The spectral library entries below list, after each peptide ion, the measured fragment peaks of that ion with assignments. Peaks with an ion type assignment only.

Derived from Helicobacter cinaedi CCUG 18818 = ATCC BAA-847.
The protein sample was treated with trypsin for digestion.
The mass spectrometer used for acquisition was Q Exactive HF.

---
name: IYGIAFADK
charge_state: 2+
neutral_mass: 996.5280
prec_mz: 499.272
mz: [120.081, 129.102, 130.087, 136.076, 143.118, 147.113, 157.134, 171.113, 185.129, 191.119, 219.113, 221.093, 242.150, 244.130, 249.160, 262.140, 277.154, 290.150, 333.177, 334.139, 389.217, 480.245, 551.282, 664.365, 721.388, 884.450]
rel: [126, 125, 41, 999, 72, 126, 56, 82, 34, 69, 112, 35, 208, 33, 700, 225, 102, 39, 276, 47, 59, 308, 338, 51, 658, 320]
assignment: ["immonium F", "y1-H2O", "y1-NH3", "immonium Y", "int GI-CO", "y1", "int IA-CO", "int GI", "int IA", "int AF-CO", "int AF", "int YG", "int GIA", "y2-H2O", "a2", "y2", "b2", "int AFA", "y3", "int FAD", "int GIAF", "y4", "y5", "y6", "y7", "y8"]
Certainty: confident, 99%

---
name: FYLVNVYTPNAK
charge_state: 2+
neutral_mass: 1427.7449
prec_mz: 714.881
mz: [120.081, 129.102, 130.086, 136.076, 147.113, 185.165, 186.124, 212.103, 213.160, 214.117, 218.150, 249.160, 265.118, 277.154, 283.143, 311.139, 313.188, 315.168, 327.202, 332.196, 377.182, 384.186, 411.236, 412.219, 424.224, 429.246, 512.282, 513.266, 530.294, 620.306, 675.346, 693.357, 792.422, 888.452, 889.442, 906.468, 1005.536, 1118.624]
rel: [346, 158, 31, 407, 54, 129, 65, 98, 55, 101, 65, 51, 33, 55, 999, 787, 33, 42, 89, 37, 45, 46, 43, 110, 205, 951, 41, 21, 206, 27, 85, 298, 112, 25, 45, 318, 178, 123]
assignment: ["immonium F", "y1-H2O", "y1-NH3", "immonium Y", "y1", "int LV-CO", "int VN-CO", "int PN", "int LV", "int VN", "y2", "int YL-CO", "int YT", "int YL", "a2", "b2", "int VNV", "y3-NH3", "int LVN", "y3", "int NVY", "int TPNA", "y4-H2O", "y4-NH3", "b3", "y4", "y5-H2O", "y5-NH3", "y5", "b5-NH3", "y6-H2O", "y6", "y7", "y8-H2O", "y8-NH3", "y8", "y9", "y10"]
Certainty: confident, 99%

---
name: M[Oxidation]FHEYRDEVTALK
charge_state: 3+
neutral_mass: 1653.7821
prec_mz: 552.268
mz: [110.072, 120.081, 129.102, 130.086, 136.076, 147.113, 201.124, 260.196, 267.115, 285.134, 331.234, 368.172, 432.171, 454.231, 498.209, 530.936, 547.795, 562.727, 612.260, 612.323, 653.779, 662.779, 680.846, 689.302, 698.299]
rel: [356, 158, 999, 706, 138, 801, 88, 188, 314, 71, 67, 79, 86, 197, 74, 93, 137, 290, 117, 90, 328, 174, 402, 102, 87]
assignment: ["immonium H", "immonium F", "y1-H2O", "y1-NH3", "immonium Y", "y1", "int VT", "y2", "a2", "int FH", "y3", "b3-CH4SO", "b3", "y11³⁺", "b7²⁺", "precursor-CH4SO³⁺", "y9²⁺", "b8²⁺", "b9²⁺", "y10²⁺", "b10-H2O²⁺", "b10²⁺", "y11²⁺", "b11-H2O²⁺", "b11²⁺"]
Certainty: confident, 99%